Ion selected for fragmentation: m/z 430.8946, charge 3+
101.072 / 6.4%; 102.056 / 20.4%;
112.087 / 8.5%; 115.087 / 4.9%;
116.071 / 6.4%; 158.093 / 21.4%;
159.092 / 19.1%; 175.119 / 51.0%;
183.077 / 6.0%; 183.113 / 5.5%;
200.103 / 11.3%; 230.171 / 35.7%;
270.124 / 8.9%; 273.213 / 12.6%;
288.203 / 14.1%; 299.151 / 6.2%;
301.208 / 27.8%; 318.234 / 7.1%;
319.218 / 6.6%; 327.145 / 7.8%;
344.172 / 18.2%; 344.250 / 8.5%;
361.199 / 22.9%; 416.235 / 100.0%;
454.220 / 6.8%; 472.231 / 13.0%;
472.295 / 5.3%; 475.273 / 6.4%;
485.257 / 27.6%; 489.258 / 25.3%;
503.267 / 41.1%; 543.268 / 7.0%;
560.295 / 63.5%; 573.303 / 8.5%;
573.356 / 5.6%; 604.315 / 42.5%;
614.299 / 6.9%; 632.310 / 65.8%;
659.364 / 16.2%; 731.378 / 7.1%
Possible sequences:
1. (+229.16)-AN(+0.98)SEVAQWR | 0.99
PTMs: a TMT 6/10/11-plex tag on the N-terminus and deamidation on N2 | Elemental formula: C53[13C]4H88N15[15N]O18 | Calculated mass: 1289.6567 Da | Matched intensity: 86% | Backbone bonds with an ion: 8 of 8 | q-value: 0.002 | Residues whose order the peaks leave open: none
Ions assigned:
m/z 175.119: y1
m/z 361.199: y2
m/z 489.258: y3
m/z 560.295: y4
m/z 659.364: y5
m/z 301.208: b1
m/z 416.235: b2
m/z 503.267: b3
m/z 632.310: b4
m/z 731.378: b5
m/z 158.093: y1-NH3
m/z 344.172: y2-NH3
m/z 472.231: y3-NH3
m/z 543.268: y4-NH3
m/z 485.257: b3-H2O
m/z 614.299: b4-H2O
m/z 273.213: a1
m/z 475.273: a3
m/z 604.315: a4
m/z 200.103: internal-AQ
m/z 101.072: Imm-Q
m/z 102.056: Imm-E
m/z 112.087: Imm-R-NH3
m/z 159.092: Imm-W
m/z 230.171: tag ion

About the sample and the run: The sample was obtained from Mus musculus. The sample: material: skeletal muscle. Proteolytic enzyme: trypsin. Tandem mass spectra were obtained on Q Exactive HF.